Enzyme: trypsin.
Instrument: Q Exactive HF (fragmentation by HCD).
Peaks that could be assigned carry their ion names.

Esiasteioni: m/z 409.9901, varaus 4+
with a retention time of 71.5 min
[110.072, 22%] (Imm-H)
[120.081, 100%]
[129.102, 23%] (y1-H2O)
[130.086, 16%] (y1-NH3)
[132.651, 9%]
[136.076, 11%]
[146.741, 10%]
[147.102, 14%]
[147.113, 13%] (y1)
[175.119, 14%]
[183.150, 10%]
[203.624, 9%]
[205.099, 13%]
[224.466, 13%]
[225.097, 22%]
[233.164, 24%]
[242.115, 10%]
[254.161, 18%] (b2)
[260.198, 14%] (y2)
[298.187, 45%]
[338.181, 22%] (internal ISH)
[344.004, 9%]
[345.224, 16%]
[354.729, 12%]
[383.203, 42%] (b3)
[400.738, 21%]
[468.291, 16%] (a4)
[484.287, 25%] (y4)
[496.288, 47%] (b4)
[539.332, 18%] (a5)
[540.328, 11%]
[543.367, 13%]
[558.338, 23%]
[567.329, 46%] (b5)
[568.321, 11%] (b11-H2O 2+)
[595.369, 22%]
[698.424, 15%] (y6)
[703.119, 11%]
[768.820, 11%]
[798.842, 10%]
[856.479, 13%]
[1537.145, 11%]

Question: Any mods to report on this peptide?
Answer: No, there is none to report.

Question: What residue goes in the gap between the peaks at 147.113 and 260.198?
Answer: Measured gap 113.085 versus residue mass 113.084: a match to leucine or isoleucine (L/I).

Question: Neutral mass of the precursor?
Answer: 1635.931 Da [(m/z − 1.00728) × 4].

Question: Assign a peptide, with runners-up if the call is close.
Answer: RPELALTGTTISHLK (very high)

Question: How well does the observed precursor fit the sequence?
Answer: Expected m/z 409.9900; deviation +0.3 ppm.